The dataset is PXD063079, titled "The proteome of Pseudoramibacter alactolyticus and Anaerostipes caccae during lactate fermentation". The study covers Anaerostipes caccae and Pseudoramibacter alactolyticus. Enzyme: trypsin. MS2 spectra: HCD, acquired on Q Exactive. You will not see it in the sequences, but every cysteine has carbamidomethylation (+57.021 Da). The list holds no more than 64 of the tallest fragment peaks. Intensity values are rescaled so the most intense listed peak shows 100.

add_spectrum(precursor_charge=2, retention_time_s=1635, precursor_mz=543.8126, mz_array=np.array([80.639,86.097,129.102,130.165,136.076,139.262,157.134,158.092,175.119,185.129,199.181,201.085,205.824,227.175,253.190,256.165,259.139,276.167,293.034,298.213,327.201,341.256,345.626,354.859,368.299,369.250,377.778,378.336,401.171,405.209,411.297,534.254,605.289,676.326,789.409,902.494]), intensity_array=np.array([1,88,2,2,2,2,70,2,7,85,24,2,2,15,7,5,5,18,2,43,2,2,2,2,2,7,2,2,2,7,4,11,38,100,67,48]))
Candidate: AILLAAEETR
Confidence in the match: 99%
Modified residues: none; Error: +2.4 ppm; Explained intensity: 94%; Bond coverage: 8 of 9; Source protein: Fructose-1,6-bisphosphate aldolase, class II (fba, B0MEJ1); Species: Anaerostipes caccae; Measured neutral mass: 1085.611 Da
Interpreted peaks: 86.097 = immonium L/I | 157.134 = a2 | 158.092 = y1-NH3 | 175.119 = y1 | 185.129 = b2 | 199.181 = internal-IL-CO | 201.085 = internal-AE | 227.175 = internal-IL | 256.165 = internal-LAA | 259.139 = y2-NH3 | 276.167 = y2 | 298.213 = b3 | 369.250 = internal-LLAA | 405.209 = y3 | 411.297 = b4 | 534.254 = y4 | 605.289 = y5 | 676.326 = y6 | 789.409 = y7 | 902.494 = y8